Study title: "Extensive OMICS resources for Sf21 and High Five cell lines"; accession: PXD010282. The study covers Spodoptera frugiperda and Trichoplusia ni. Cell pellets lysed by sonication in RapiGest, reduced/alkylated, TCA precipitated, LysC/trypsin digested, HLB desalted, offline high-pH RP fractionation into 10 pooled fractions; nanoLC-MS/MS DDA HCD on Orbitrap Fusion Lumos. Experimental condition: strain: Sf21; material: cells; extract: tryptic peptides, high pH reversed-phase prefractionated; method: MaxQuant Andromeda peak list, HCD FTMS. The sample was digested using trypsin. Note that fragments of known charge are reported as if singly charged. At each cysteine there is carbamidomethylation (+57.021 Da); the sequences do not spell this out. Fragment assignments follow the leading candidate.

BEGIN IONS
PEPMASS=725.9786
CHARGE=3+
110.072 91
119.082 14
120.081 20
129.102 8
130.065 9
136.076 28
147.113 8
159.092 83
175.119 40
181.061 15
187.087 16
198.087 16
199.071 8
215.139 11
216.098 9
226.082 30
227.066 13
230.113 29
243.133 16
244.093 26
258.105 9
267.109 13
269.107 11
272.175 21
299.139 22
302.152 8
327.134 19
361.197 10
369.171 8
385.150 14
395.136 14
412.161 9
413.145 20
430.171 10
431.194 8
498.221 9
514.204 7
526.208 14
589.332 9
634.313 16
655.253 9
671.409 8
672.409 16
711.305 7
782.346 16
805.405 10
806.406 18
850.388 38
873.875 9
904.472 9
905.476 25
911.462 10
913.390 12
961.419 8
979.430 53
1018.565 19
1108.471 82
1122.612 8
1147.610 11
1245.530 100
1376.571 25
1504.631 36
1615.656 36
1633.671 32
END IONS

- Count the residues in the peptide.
  17 amino acid residues.

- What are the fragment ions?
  {"175.119": "y(1) +R", "361.197": "y(2) +W", "634.313": "y(4) +CL", "850.388": "y(6) +SE", "979.430": "y(7) +E", "1108.471": "y(8) +E", "1245.530": "y(9) +H", "1376.571": "y(10) +M", "1504.631": "y(12) +GA", "1633.671": "y(13) +E", "873.875": "y(14)^2+ +I", "244.093": "b(2) +QD", "430.171": "b(3) +W", "961.419": "y(7)-18", "1615.656": "y(13)-18", "226.082": "b(2)-18", "227.066": "b(2)-17", "412.161": "b(3)-18", "413.145": "b(3)-17", "711.305": "b(6)-18", "782.346": "b(7)-18", "913.390": "b(8)-18", "216.098": "a(2)", "215.139": "int IE-28", "243.133": "int IE", "267.109": "int HE", "269.107": "int MH", "110.072": "imm H", "159.092": "imm W"}

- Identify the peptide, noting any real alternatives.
  1) QDWIEGAMHEESECLWR: confident

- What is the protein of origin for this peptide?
  SFRICE_003915 (SFRICE_003915, A0A2H1V5Y6, Spodoptera frugiperda), residues 37 to 53.

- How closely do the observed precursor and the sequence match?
  The deviation from the calculated m/z of 725.9789 is -0.5 ppm.